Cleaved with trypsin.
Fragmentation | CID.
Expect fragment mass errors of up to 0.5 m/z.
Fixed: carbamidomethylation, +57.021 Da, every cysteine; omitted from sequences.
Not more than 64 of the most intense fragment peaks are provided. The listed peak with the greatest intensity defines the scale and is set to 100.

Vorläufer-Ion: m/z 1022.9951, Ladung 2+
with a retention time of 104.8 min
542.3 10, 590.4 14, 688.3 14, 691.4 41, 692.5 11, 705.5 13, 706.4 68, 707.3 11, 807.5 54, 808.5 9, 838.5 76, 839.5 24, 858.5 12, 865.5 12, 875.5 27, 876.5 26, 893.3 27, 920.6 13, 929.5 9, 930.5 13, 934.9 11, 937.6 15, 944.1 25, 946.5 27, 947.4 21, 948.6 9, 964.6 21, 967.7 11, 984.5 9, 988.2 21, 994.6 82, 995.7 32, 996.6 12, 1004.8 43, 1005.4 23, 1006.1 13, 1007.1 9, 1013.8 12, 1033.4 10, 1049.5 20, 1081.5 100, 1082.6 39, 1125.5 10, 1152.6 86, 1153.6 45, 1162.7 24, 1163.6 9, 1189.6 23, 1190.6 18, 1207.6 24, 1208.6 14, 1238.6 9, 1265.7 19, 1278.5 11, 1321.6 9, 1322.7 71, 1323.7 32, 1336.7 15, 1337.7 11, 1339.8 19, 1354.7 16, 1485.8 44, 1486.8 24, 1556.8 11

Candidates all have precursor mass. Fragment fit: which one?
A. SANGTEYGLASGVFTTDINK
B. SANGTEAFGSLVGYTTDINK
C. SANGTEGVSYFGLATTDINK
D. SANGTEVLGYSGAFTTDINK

Choice A, SANGTEYGLASGVFTTDINK.

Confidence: 99%
Matched peaks: 590.4 [y5], 691.4 [y6], 838.5 [y7], 937.6 [y8], 994.6 [y9], 1081.5 [y10], 1152.6 [y11], 1265.7 [y12], 1322.7 [y13], 1485.8 [y14], 858.5 [y16 2+], 944.1 [y18 2+], 893.3 [b9], 1207.6 [b13], 1354.7 [b14], 1556.8 [b16], 542.3 [b6-H2O], 875.5 [b9-H2O], 946.5 [b10-H2O], 1033.4 [b11-H2O], 1189.6 [b13-H2O], 865.5 [a9], 692.5 [y6 isotope], 839.5 [y7 isotope], 995.7 [y9 isotope], 1082.6 [y10 isotope], 1153.6 [y11 isotope], 1190.6 [b13-H2O isotope], 1208.6 [b13 isotope], 1323.7 [y13 isotope], 1486.8 [y14 isotope]